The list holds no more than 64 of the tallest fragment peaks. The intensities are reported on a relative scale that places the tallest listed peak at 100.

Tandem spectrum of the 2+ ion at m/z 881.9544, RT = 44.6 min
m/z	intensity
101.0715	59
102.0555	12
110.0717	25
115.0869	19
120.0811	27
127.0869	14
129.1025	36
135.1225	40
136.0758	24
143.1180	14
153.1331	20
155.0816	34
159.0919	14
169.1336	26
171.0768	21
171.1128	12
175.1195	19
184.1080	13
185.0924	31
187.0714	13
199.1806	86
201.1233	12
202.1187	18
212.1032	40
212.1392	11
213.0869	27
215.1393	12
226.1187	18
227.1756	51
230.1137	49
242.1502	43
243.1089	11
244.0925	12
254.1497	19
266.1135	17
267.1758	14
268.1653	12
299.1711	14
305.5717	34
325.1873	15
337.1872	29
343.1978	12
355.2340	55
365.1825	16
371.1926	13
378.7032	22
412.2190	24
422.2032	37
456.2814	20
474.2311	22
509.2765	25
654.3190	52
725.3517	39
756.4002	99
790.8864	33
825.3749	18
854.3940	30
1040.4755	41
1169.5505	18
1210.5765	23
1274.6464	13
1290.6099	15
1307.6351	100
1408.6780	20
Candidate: IIQTPGLWESENQNK(+6)
Chance of being right: 0.99
Modifications: a heavy SILAC label on K15; Theoretical neutral mass: 1761.8993 Da; Precursor error: -2.9 ppm; Protein match: Ras-related protein Rab-18 (Rab18, P35293); Protein's organism: Mus musculus; Precursor neutral mass: 1761.894 Da; Stretches of unproven order: G6-L7, S10-E11, N12-Q13
Annotation: 101.0715 (immonium Q); 102.0555 (immonium E); 135.1225 (y1-H2O); 153.1331 (y1); 159.0919 (immonium W); 199.1806 (a2); 227.1756 (b2); 267.1758 (y2); 268.1653 (internal-PGL); 325.1873 (internal-IQT-H2O); 343.1978 (internal-IQT); 355.2340 (b3); 456.2814 (b4); 509.2765 (y4); 654.3190 (y11 2+); 725.3517 (y6); 854.3940 (y7); 1040.4755 (y8); 1210.5765 (y10); 1290.6099 (y11-NH3); 1307.6351 (y11); 1408.6780 (y12)

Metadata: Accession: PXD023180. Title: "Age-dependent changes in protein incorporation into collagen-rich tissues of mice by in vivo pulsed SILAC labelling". Source species: Mus musculus. Digestion enzyme: trypsin. Fragment ions were generated by HCD.